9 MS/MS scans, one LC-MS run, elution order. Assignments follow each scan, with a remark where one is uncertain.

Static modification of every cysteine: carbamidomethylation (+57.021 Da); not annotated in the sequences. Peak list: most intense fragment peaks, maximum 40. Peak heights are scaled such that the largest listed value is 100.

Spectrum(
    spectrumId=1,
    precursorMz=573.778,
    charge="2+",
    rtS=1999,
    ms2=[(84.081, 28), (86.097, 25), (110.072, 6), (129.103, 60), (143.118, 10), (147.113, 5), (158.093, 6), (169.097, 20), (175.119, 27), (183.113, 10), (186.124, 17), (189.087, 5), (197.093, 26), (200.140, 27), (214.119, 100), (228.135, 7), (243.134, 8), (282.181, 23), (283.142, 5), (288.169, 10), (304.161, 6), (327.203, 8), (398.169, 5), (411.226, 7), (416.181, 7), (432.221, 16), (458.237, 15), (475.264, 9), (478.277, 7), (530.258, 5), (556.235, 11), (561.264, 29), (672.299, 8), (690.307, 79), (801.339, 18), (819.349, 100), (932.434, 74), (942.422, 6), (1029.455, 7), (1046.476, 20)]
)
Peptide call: VNIEEEQER as its M+1 isotope
Match confidence: 99%
Source protein: Protein translocase subunit SecA (secA, D8DT73); Neutral mass: 1145.541 Da (M+1 peak)
Annotation: {"86.097": "Imm-L/I", "158.093": "y1-NH3", "175.119": "y1", "186.124": "a2", "197.093": "b2-NH3", "200.140": "internal NI-CO", "214.119": "b2", "228.135": "internal NI", "243.134": "internal IE", "304.161": "y2", "327.203": "b3", "432.221": "y3", "561.264": "y4", "672.299": "y5-H2O", "690.307": "y5", "801.339": "y6-H2O", "819.349": "y6", "932.434": "y7", "1029.455": "y8-NH3", "1046.476": "y8"}

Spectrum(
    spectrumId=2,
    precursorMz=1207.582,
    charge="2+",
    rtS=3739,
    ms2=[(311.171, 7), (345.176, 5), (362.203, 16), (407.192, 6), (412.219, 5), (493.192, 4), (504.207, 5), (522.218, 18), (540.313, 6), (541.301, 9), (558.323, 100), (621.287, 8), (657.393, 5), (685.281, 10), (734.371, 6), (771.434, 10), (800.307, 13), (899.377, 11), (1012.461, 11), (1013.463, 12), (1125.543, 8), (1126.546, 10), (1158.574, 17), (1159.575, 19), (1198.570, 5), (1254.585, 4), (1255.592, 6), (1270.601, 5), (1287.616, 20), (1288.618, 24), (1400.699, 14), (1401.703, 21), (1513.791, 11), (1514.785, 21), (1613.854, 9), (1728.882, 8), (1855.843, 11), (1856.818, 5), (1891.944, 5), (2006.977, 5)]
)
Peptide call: DYKDYDVLIEGNTDNVPVNTK as its M+2 isotope
Match confidence: 95%
Source protein: OmpA family protein (PBR_0350, D8DY01); Neutral mass: 2413.149 Da (M+2 peak)
Annotation: {"311.171": "internal NVP", "345.176": "y3-NH3", "362.203": "y3", "407.192": "b3", "412.219": "internal PVNT", "493.192": "internal DYDV", "504.207": "b4-H2O", "522.218": "b4", "540.313": "y5-H2O", "541.301": "y5-NH3", "558.323": "y5", "657.393": "y6", "685.281": "b5", "771.434": "y7", "800.307": "b6", "899.377": "b7", "1012.461": "b8", "1013.463": "b8 iso1", "1125.543": "b9", "1126.546": "b9 iso1", "1158.574": "y11", "1159.575": "y11 iso1", "1254.585": "b10", "1255.592": "b10 iso1", "1287.616": "y12", "1288.618": "y12 iso1", "1400.699": "y13", "1401.703": "y13 iso1", "1513.791": "y14", "1514.785": "y14 iso1"}

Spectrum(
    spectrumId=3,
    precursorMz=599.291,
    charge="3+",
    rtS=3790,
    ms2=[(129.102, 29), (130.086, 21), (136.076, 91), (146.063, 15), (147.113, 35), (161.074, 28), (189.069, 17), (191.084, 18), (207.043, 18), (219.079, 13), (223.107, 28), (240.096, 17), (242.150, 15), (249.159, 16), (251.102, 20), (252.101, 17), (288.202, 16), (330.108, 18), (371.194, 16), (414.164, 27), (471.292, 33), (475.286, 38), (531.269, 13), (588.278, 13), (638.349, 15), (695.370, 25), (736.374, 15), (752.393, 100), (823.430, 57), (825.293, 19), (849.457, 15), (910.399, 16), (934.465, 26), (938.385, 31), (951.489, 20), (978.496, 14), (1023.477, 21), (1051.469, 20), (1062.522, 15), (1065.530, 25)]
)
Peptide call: GMSYYIQQAGGYGSLAK as its M+2 isotope
Match confidence: 99%
Source protein: Putative polysaccharide biosynthesis protein (PBR_2418, D8DUL9); Neutral mass: 1794.851 Da (M+2 peak)
Annotation: {"129.102": "y1-H2O", "130.086": "y1-NH3", "136.076": "Imm-Y", "147.113": "y1", "161.074": "a2", "189.069": "b2", "191.084": "internal MS-CO", "219.079": "internal MS", "223.107": "internal SY-CO", "242.150": "internal IQ", "251.102": "internal SY", "414.164": "internal SYY", "475.286": "y5", "531.269": "y11-H2O++", "638.349": "y6", "695.370": "y7", "752.393": "y8", "823.430": "y9", "934.465": "y10-NH3", "951.489": "y10", "1062.522": "y11-NH3"}

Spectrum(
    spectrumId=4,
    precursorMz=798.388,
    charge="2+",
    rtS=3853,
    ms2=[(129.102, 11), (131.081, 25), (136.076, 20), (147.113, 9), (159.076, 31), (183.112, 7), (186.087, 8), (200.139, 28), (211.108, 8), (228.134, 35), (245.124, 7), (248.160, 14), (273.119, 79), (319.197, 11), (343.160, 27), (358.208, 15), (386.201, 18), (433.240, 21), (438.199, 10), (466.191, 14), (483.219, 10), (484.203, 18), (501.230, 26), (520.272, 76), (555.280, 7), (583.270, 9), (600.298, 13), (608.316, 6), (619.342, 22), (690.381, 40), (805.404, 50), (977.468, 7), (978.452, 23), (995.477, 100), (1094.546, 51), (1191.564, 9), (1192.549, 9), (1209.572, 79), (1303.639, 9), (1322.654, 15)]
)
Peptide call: YQGTFYNIGVGYGR as its M+1 isotope
Match confidence: 50%
Neutral mass: 1594.761 Da (M+1 peak)
Annotation: {"136.076": "Imm-Y", "608.316": "y6", "1303.639": "y12"}

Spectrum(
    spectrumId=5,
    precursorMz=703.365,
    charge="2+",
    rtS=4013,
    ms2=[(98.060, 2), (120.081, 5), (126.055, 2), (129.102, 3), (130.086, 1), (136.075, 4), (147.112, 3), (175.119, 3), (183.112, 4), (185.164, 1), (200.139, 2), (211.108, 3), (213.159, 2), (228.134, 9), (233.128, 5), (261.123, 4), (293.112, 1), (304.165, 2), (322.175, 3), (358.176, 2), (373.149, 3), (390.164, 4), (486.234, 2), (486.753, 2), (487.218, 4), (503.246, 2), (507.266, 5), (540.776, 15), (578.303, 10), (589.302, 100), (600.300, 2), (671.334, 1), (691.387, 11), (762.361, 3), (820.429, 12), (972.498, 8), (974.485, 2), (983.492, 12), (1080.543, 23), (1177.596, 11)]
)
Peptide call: LNPPYELAFNAR as its M+1 isotope
Match confidence: 99%
Source protein: Putative tetratricopeptide repeat domain protein (PBR_1693, D8DVT5); Neutral mass: 1404.715 Da (M+1 peak)
Annotation: {"120.081": "Imm-F", "136.075": "Imm-Y", "175.119": "y1", "200.139": "a2", "211.108": "b2-NH3", "228.134": "b2", "233.128": "internal PY-CO", "261.123": "internal PY", "293.112": "internal YE", "358.176": "internal PPY", "390.164": "internal PYE", "487.218": "internal PPYE", "503.246": "internal PYEL", "507.266": "y4", "540.776": "y9++", "578.303": "y5", "589.302": "y10++", "600.300": "internal PPYEL", "671.334": "internal PPYELA", "691.387": "y6", "820.429": "y7", "983.492": "y8", "1080.543": "y9", "1177.596": "y10"}

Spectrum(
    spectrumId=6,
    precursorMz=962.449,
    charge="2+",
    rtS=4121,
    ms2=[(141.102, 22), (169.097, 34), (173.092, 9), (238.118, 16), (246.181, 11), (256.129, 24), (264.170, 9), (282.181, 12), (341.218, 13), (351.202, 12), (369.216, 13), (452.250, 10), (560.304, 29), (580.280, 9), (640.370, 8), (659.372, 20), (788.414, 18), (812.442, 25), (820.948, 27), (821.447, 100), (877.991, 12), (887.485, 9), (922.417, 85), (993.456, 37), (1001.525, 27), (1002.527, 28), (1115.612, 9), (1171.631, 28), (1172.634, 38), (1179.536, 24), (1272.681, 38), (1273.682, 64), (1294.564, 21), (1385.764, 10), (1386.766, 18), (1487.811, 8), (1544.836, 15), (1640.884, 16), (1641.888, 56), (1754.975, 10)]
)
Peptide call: TAVDELDWAPMNGQYGR as its M+1 isotope
Match confidence: 90%
Source protein: Putative lipoprotein (PBR_0910, D8DVB0); Neutral mass: 1922.883 Da (M+1 peak)
Annotation: {"173.092": "b2", "580.280": "y5", "922.417": "y8", "993.456": "y9", "1179.536": "y10", "1294.564": "y11"}

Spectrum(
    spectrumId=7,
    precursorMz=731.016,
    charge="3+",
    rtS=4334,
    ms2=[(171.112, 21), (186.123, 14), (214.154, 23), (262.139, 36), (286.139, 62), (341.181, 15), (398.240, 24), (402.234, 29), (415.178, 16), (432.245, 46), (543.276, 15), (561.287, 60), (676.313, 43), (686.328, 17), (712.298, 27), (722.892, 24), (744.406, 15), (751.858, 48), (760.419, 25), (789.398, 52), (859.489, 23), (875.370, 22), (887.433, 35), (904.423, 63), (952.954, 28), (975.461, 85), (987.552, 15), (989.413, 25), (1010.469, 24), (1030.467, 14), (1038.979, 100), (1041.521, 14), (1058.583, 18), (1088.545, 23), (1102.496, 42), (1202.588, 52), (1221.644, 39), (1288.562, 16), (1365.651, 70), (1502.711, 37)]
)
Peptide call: IGDMSALHYNIADLDEGLDK as its M+1 isotope
Match confidence: 99%
Source protein: Beta-galactosidase (PBR_1723, D8DW02); Neutral mass: 2190.026 Da (M+1 peak)
Annotation: {"171.112": "b2", "262.139": "y2", "286.139": "b3", "432.245": "y4", "543.276": "y5-H2O", "561.287": "y5", "676.313": "y6", "751.858": "y13++", "789.398": "y7", "887.433": "y16++", "904.423": "y8", "952.954": "y17++", "975.461": "y9", "1010.469": "y18++", "1030.467": "y19-NH3++", "1038.979": "y19++", "1088.545": "y10", "1102.496": "b10", "1202.588": "y11", "1365.651": "y12", "1502.711": "y13"}

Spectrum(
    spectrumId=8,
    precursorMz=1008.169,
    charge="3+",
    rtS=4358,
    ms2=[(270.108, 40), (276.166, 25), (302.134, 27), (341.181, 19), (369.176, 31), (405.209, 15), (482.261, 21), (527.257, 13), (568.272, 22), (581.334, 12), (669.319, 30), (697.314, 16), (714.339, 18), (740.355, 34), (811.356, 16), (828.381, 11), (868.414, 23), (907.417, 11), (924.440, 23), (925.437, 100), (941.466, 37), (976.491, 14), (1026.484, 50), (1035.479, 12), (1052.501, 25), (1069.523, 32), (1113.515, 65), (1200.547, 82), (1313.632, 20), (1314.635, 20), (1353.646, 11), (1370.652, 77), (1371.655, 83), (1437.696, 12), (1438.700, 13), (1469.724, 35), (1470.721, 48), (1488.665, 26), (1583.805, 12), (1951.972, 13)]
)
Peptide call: SDVINNANIQPGDVIVGLSSTGQATYETR as its M+3 isotope
Match confidence: 99%
Source protein: Phosphoribosylformylglycinamidine cyclo-ligase (purM, D8DWU8); Neutral mass: 3021.485 Da (M+3 peak)
Annotation: {"270.108": "internal PGD", "276.166": "y2", "302.134": "b3", "369.176": "internal PGDV", "405.209": "y3", "482.261": "internal PGDVI", "568.272": "y4", "669.319": "y5", "697.314": "b7-NH3", "714.339": "b7", "740.355": "y6", "811.356": "b8-NH3", "828.381": "b8", "868.414": "y7", "907.417": "y8-H2O", "924.440": "b9-NH3", "925.437": "y8", "941.466": "b9", "1026.484": "y9", "1052.501": "b10-NH3", "1069.523": "b10", "1113.515": "y10", "1200.547": "y11", "1313.632": "y12", "1314.635": "y12 iso1", "1370.652": "y13", "1371.655": "y13 iso1", "1437.696": "b14", "1438.700": "b14 iso1", "1469.724": "y14", "1470.721": "y14 iso1"}

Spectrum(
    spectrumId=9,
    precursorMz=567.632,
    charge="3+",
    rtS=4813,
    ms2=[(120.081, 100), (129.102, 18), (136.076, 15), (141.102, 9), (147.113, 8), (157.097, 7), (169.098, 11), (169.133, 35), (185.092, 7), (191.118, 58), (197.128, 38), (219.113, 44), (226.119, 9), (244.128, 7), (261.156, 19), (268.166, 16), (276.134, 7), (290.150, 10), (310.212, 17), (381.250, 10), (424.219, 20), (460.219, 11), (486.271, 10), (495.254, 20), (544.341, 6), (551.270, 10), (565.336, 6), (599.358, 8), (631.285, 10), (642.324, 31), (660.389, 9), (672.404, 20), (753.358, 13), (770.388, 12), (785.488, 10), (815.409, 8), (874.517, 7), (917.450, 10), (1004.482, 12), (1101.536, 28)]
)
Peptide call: AFAPVLPSFQFAYNK as its M+1 isotope
Match confidence: 99%
Source protein: Outer membrane protein transport protein (Ompp1/fadl/todx) (PBR_2302, D8DU37); Neutral mass: 1699.874 Da (M+1 peak)
Annotation: {"120.081": "Imm-F", "129.102": "y1-H2O", "136.076": "Imm-Y", "141.102": "internal AP-CO", "147.113": "y1", "157.097": "internal PS-CO", "169.098": "internal AP", "169.133": "internal PV-CO", "185.092": "internal PS", "191.118": "a2", "197.128": "internal PV", "219.113": "b2", "244.128": "y2-NH3", "261.156": "y2", "268.166": "internal APV", "276.134": "internal FQ", "290.150": "b3", "310.212": "internal PVL", "381.250": "internal APVL", "424.219": "y3", "460.219": "internal PSFQ", "486.271": "b5", "495.254": "y4", "551.270": "y9++", "599.358": "b6", "642.324": "y5", "753.358": "y6-NH3", "770.388": "y6", "917.450": "y7", "1004.482": "y8", "1101.536": "y9"}

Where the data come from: The sample analysed here came from Segatella baroniae B14. Digestion of the proteins employed trypsin. MS2 spectra: HCD, acquired on Q Exactive HF.